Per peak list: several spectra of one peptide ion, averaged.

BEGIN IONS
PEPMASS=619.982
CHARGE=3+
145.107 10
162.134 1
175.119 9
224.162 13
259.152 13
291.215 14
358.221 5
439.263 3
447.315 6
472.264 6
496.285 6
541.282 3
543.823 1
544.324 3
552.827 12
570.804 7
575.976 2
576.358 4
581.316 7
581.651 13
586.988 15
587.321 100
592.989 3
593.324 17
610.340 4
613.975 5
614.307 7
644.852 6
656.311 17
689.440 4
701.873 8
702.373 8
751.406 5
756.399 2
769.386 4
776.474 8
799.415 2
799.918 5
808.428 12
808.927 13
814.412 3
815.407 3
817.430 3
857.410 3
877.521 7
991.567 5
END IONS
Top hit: (+144.10)-NVNS(+79.97)DINTSIEK(+144.10)R
Confidence: near certain, 99%
Mods: an iTRAQ 4-plex tag on the N-terminus, phosphorylation on S4 and an iTRAQ 4-plex tag on K12
Molecular formula: C68[13C]6H129N22[15N]2O29P
Theoretical neutral mass: 1856.9237 Da
Explained intensity: 68%
Bonds covered: 12 of 12
Order not fixed by the main ion series: none
Peak labels:
ion	m/z
cleaved tag	145.11
y(1)	175.12
y(2) 2+	224.16
b(1)	259.15
b(2)	358.22
y(6) 2+	439.26
y(2)	447.32
b(3)	472.26
y(7) 2+	496.29
b(4)-H3PO4	541.28
y(8)-H2O 2+	543.82
y(8) 2+	552.83
y(3)	576.36
parent-H3PO4 3+	587.32
y(9) 2+	610.34
parent-H2O 3+	613.98
parent-NH3 3+	614.31
y(10)-H3PO4 2+	644.85
b(5)-H3PO4	656.31
y(4)	689.44
y(11)-H3PO4 2+	701.87
y(11)-H3PO4 2+ isotope	702.37
y(12)-H3PO4 2+	751.41
y(5)	776.47
y(6)	877.52
y(7)	991.57

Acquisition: Organism: Plasmodium falciparum. Method used for fragmentation: HCD.